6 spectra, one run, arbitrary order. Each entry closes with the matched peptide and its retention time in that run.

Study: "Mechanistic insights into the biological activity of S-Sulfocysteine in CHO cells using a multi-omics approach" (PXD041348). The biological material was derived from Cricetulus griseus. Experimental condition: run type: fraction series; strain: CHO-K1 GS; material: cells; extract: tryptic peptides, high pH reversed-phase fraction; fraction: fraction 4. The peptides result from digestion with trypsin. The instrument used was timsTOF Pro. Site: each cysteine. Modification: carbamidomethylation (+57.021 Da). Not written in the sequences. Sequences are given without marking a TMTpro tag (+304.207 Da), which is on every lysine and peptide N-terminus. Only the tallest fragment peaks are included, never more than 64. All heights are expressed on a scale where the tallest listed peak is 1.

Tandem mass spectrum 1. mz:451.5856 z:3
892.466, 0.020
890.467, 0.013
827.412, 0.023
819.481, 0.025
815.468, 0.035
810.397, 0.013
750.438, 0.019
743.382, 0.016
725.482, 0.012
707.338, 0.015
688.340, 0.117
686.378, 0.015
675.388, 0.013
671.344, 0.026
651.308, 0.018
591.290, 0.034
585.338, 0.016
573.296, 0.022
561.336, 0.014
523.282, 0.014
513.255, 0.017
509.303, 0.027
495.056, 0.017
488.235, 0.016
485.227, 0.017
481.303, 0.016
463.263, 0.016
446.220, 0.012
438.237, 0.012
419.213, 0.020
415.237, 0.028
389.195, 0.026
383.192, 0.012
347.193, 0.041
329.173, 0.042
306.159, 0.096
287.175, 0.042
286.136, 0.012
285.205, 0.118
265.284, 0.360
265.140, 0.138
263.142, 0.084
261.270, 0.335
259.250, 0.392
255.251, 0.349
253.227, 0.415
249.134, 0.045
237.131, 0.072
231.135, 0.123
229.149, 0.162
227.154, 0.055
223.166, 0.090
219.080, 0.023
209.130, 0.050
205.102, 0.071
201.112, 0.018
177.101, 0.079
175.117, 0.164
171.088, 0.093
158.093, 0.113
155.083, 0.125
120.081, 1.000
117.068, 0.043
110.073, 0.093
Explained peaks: 175.117 y(1) | 306.159 y(2) | 591.290 y(5) | 688.340 y(6) | 509.303 b(2) | 819.481 b(5) | 158.093 y(1)-NH3 | 827.412 y(7)-NH3 | 481.303 a(2) | 383.192 int(PGLD) | 120.081 F immonium
What it could be:
  GFRPGLDMR 98%
Eluted at 73.0 min

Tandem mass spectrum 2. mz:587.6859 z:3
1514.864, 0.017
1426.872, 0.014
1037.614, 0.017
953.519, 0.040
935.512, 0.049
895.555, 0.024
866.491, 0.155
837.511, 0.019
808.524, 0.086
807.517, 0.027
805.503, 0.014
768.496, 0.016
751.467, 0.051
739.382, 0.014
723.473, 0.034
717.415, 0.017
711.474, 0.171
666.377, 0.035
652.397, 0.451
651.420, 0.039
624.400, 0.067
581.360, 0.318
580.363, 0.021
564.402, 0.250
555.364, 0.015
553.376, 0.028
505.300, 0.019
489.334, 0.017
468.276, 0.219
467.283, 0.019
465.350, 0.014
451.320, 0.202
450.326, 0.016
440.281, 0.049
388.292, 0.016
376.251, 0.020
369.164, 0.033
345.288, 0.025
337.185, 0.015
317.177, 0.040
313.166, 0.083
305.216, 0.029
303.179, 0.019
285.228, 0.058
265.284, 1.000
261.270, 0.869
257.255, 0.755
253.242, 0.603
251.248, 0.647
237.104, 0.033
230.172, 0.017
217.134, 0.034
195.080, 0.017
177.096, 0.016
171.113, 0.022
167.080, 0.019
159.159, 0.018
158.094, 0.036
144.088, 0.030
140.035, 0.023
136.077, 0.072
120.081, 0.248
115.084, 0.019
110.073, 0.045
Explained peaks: 451.320 y(1) | 564.402 y(2) | 711.474 y(3) | 808.524 y(4) | 895.555 y(5) | 468.276 b(1) | 581.360 b(2) | 652.397 b(3) | 751.467 b(4) | 866.491 b(5) | 953.519 b(6) | 935.512 b(6)-H2O | 440.281 a(1) | 624.400 a(3) | 723.473 a(4) | 120.081 F immonium | 136.077 Y immonium | 305.216 whole tag
What it could be:
  YLAVDSPFLK 99%
Eluted at 136.8 min

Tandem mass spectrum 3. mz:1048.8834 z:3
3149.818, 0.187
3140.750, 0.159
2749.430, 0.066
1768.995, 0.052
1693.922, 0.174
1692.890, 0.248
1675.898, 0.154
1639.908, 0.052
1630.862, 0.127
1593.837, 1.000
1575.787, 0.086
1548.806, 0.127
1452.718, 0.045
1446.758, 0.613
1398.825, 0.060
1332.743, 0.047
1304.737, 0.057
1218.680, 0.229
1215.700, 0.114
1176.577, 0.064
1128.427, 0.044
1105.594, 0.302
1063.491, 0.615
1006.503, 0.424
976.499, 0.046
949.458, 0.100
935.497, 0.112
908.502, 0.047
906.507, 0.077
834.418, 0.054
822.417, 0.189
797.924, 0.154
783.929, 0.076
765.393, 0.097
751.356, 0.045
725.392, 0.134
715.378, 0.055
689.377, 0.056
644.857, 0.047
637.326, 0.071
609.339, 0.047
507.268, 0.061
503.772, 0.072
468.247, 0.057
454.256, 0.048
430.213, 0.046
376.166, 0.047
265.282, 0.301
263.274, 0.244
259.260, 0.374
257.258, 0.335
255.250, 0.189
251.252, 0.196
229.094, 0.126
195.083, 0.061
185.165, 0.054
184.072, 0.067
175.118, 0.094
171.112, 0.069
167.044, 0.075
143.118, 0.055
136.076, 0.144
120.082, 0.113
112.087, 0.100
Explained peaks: 175.118 y(1) | 507.268 y(4) | 834.418 y(7) | 949.458 y(8) | 1063.491 y(10) | 1176.577 y(11) | 1452.718 y(13) | 637.326 b(3) | 765.393 b(4) | 822.417 b(5) | 935.497 b(6) | 1105.594 b(8) | 1218.680 b(9) | 1332.743 b(10) | 1446.758 b(11) | 1593.837 b(12) | 1692.890 b(13) | 1675.898 b(13)-NH3 | 2749.430 b(23)-NH3 | 609.339 a(3) | 1304.737 a(10) | 143.118 int(GI-CO) | 171.112 int(GI) | 229.094 int(NN) | 112.087 R-NH3 immonium | 120.082 F immonium | 136.076 Y immonium
What it could be:
  MSNQGIAVLNNFVYLIGGDNNVQGFR 99%
Eluted at 172.8 min

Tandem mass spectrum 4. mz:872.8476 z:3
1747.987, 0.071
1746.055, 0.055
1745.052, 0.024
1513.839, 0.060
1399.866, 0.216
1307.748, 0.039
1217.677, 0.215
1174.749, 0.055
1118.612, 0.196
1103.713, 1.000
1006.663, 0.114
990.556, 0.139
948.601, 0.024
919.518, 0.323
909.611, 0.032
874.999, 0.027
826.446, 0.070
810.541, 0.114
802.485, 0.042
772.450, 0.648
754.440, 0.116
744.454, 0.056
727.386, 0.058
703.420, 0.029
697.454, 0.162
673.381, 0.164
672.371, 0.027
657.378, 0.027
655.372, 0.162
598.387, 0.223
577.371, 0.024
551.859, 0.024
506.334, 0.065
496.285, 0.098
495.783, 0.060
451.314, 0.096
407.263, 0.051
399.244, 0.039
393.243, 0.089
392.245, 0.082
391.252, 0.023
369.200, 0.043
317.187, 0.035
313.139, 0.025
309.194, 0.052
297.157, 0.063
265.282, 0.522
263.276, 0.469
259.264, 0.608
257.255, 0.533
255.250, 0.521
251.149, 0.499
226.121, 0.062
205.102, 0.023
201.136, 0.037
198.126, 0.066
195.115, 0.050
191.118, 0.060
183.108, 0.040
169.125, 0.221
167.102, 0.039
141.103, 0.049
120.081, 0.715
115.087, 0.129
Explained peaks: 451.314 y(1) | 598.387 y(2) | 697.454 y(3) | 810.541 y(4) | 909.611 y(5) | 1006.663 y(6) | 1103.713 y(7) | 1174.749 y(8) | 1399.866 y(10) | 392.245 b(1) | 673.381 b(4) | 772.450 b(5) | 919.518 b(6) | 990.556 b(7) | 1118.612 b(8) | 1217.677 b(9) | 1513.839 b(12) | 655.372 b(4)-H2O | 754.440 b(5)-H2O | 744.454 a(5) | 297.157 int(PQA) | 407.263 int(PPVL) | 506.334 int(PPVLV) | 120.081 F immonium
What it could be:
  SPPSVFAQVPQAPPVLVFK 99%
Eluted at 163.5 min

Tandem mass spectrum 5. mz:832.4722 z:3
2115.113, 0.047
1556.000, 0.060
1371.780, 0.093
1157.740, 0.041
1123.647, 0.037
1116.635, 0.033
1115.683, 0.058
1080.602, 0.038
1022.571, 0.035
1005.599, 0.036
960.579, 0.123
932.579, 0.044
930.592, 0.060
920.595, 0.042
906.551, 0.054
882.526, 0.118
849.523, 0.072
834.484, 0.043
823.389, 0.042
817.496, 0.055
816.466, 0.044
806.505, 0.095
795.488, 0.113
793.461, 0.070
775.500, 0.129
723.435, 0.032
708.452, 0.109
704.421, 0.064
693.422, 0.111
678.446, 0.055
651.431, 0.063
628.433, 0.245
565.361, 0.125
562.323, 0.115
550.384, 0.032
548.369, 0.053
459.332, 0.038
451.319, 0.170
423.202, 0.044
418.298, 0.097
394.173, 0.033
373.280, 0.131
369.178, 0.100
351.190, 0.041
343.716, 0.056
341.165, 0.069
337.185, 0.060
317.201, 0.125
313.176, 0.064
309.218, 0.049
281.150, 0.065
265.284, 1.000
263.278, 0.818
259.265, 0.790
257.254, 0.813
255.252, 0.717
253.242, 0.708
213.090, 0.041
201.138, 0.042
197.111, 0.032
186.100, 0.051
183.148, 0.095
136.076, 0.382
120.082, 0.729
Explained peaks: 451.319 y(1) | 550.384 y(2) | 651.431 y(3) | 708.452 y(4) | 795.488 y(5) | 882.526 y(6) | 418.298 b(1) | 628.433 b(3) | 775.500 b(4) | 960.579 b(6) | 1123.647 b(7) | 1371.780 b(9) | 120.082 F immonium | 136.076 Y immonium
What it could be:
  LPLFGQYFTLESSGTVK 99%
Eluted at 168.7 min

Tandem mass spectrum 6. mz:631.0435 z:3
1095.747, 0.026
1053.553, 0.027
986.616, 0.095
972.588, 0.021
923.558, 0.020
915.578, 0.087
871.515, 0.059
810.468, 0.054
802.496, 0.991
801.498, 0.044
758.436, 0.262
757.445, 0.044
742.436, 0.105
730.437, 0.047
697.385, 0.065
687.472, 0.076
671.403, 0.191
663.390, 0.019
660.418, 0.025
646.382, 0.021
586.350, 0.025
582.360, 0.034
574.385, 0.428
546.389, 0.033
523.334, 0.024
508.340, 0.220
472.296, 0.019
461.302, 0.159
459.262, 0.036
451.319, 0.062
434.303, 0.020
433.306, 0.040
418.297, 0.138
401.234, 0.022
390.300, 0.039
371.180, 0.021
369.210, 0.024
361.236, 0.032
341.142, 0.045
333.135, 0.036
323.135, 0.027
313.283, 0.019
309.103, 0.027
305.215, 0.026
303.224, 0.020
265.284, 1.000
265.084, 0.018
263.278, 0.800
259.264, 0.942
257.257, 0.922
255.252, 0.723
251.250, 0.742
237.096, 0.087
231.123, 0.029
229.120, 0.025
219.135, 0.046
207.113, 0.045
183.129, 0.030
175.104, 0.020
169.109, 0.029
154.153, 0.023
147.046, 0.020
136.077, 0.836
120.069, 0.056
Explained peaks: 451.319 y(1) | 508.340 y(2) | 671.403 y(3) | 742.436 y(4) | 461.302 b(2) | 574.385 b(3) | 687.472 b(4) | 802.496 b(5) | 915.578 b(6) | 986.616 b(7) | 433.306 a(2) | 546.389 a(3) | 136.077 Y immonium | 305.215 whole tag
What it could be:
  GVLLDLAYAYGK 99%
Eluted at 155.6 min